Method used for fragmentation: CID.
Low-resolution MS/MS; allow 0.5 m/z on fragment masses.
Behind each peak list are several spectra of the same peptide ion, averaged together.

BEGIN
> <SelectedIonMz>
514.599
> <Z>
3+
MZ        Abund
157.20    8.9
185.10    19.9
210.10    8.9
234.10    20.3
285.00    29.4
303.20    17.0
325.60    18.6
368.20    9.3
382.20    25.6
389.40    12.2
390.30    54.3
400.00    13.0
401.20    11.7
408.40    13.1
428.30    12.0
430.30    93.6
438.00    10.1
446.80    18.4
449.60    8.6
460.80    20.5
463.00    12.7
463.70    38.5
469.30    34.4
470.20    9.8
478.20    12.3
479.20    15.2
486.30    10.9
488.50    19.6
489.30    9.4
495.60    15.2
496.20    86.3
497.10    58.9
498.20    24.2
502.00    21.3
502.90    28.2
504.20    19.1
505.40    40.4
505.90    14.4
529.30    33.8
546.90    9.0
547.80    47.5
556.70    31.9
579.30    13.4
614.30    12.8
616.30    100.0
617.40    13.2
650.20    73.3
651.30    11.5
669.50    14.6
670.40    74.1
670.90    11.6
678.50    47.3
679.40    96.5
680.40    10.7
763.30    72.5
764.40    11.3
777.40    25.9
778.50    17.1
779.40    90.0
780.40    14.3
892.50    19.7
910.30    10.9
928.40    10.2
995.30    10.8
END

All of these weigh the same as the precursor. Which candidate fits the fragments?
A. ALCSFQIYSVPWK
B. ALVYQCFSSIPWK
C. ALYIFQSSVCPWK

Choice A, ALCSFQIYSVPWK. Looking at matched b and y ions, we get 11 for A, 6 for B and 5 for C.

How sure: 99%
Labelled peaks:
157.20 → a2
185.10 → b2
325.60 → b6^2
382.20 → b7^2
390.30 → y6^2
430.30 → y3
446.80 → y7^2
463.70 → b8^2
504.20 → b5-18
529.30 → y4
547.80 → b10-18^2
556.70 → b10^2
616.30 → y5
617.40 → y5+i
650.20 → b6
651.30 → b6+i
679.40 → y11^2
763.30 → b7
764.40 → b7+i
779.40 → y6
780.40 → y6+i
892.50 → y7